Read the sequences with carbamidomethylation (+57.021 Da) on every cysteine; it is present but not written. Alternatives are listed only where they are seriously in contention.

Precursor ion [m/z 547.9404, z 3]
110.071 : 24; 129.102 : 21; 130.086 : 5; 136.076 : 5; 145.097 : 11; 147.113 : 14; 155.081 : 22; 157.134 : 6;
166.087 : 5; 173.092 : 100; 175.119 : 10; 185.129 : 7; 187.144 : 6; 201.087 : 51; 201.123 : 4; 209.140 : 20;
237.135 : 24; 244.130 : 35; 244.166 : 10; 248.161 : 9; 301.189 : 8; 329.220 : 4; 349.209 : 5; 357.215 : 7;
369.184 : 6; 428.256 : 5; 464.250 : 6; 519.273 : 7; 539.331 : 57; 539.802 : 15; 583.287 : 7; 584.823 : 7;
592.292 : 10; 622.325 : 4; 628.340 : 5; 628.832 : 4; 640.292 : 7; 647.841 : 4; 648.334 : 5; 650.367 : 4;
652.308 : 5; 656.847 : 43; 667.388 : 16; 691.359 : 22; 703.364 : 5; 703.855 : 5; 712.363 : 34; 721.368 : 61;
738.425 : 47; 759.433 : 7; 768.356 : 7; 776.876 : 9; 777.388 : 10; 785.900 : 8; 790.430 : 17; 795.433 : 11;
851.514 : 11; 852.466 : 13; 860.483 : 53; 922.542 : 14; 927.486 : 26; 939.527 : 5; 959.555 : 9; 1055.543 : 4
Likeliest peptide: AEEGSLQHVVNETTK
Confidence: 0.99
Mods: none | Monoisotopic mass: 1640.8006 Da | Bonds covered: 13 of 14 | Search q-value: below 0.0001 | Observed mass: 1640.799 Da | Residues whose order the peaks leave open: N11-E12
Fragment annotation: 110.071 imm. H, 129.102 y1-H2O, 130.086 y1-NH3, 147.113 y1, 173.092 a2, 201.087 b2, 201.123 int SL, 209.140 int HV-CO, 237.135 int HV, 248.161 y2, 349.209 y3, 464.250 y8^2, 519.273 y9-H2O^2, 584.823 y10^2, 592.292 y5, 628.340 y11^2, 647.841 y12-H2O^2, 648.334 y12-NH3^2, 656.847 y12^2, 691.359 y6, 712.363 y13-H2O^2, 721.368 y13^2, 776.876 y14-H2O^2, 777.388 y14-NH3^2, 785.900 y14^2, 790.430 y7, 927.486 y8, 1055.543 y9
Further peaks fit a co-eluting peptide: TAAIAQPAPVR/2 at m/z 547.82, with 175.119 y1, 244.130 b3, 357.215 b4, 539.331 y5, 667.388 y6, 738.425 y7, 851.514 y8, 922.542 y9

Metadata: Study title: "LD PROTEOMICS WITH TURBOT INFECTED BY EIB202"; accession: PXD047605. The sample derives from Scophthalmus maximus. Recorded for this sample: material: liver lipid droplets; time: 48 hours post-injection; treatment: PBS injection (control). Digest: trypsin. MS/MS on Q Exactive HF, fragmentation by HCD.